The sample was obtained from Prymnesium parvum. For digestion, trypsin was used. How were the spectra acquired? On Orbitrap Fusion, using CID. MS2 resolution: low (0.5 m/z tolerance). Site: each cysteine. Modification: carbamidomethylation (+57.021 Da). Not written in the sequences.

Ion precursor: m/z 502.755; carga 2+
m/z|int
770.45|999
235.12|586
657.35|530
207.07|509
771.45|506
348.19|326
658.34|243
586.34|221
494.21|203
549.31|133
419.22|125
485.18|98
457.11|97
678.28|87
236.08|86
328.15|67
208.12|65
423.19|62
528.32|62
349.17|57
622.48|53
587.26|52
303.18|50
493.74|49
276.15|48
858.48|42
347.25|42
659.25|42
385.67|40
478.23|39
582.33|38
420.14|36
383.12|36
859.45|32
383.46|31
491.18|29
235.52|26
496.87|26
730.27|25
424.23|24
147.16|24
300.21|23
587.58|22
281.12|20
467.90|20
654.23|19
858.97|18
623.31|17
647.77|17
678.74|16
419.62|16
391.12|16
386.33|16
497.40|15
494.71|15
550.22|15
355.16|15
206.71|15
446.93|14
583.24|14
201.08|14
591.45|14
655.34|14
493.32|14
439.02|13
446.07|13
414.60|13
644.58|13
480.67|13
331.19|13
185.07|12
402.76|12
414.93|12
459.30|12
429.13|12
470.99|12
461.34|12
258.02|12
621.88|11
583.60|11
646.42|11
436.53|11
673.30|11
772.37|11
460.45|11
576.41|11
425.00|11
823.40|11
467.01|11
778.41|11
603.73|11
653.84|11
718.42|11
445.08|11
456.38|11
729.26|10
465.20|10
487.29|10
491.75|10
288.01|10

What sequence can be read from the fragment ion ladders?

For precursor m/z 502.755 and charge 2+: neutral mass 1003.495 Da.

y ladder as read from the C-terminus, with water plus a proton (19.018) as the base:
y1 147.16: +128.14 = K/Q
y2 276.15: +128.99 = E
y3 423.19: +147.04 = F
y4 586.34: +163.15 = Y
y5 657.35: +71.01 = A
y6 770.45: +113.10 = L/I
From the final y ion to the full peptide (MH+): 234.05 = a gap consistent with A + Y, or F + S, or H + P, or M(+15.99) + S

b ions in order from the N-terminus, measured from a proton (1.007):
b2 235.12: +234.11 = a gap consistent with A + Y, or F + S, or H + P, or M(+15.99) + S
b3 348.19: +113.07 = L/I
b4 419.22: +71.03 = A
b5 582.33: +163.11 = Y
b7 858.48: +276.15 = a gap consistent with E + F, or E + M(+15.99), or L/I + Y
Subtract the last b ion from the whole peptide (MH+, less water): 128.01 = K/Q

Reading, N- to C-terminus: [gap 234.11]LAYFE(K/Q) (unresolved stretches are given as masses). I and L are not distinguished.

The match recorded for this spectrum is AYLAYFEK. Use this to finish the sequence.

- AY: calculated 234.100, observed 234.11
The whole peptide comes to 1003.501 Da, against 1003.495 measured.

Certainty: very high
Fragment annotation: 147.16 (y1) | 276.15 (y2) | 423.19 (y3) | 586.34 (y4) | 657.35 (y5) | 770.45 (y6) | 385.67 (y6(2+)) | 235.12 (b2) | 348.19 (b3) | 419.22 (b4) | 582.33 (b5) | 858.48 (b7) | 207.07 (a2) | 493.74 (prec-H2O(2+)) | 424.23 (y3+i) | 583.24 (b5+i) | 587.26 (y4+i) | 658.34 (y5+i) | 771.45 (y6+i)